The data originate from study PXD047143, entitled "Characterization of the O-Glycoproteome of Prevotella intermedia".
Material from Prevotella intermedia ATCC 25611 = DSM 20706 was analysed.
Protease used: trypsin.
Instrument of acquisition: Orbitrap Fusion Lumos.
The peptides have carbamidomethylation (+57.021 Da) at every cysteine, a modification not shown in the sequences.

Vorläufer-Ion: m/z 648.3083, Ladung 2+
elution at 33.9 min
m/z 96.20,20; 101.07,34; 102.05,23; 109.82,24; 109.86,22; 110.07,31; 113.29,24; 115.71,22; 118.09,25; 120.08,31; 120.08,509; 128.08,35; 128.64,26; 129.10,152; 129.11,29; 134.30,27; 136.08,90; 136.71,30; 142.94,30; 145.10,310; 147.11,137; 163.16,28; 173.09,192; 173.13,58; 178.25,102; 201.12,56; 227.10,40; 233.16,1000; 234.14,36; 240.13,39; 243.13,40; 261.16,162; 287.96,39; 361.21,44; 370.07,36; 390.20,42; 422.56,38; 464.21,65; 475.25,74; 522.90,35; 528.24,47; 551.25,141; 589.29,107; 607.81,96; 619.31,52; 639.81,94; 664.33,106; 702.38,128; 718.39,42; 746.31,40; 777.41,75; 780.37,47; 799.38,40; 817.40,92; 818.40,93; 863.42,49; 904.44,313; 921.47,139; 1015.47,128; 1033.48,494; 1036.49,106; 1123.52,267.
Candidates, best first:
- TASDGSLLSYN(-nh3)GK, 70%
- something else, 30%
What each peak is:
mz,ion
904.44,y9-NH3
145.10,a2
1123.52,y11
173.09,b2
129.10,y1-H2O
551.25,y5
921.47,y9
147.11,y1
664.33,y6
1036.49,y10
136.08,imm. Y
777.41,y7
464.21,y4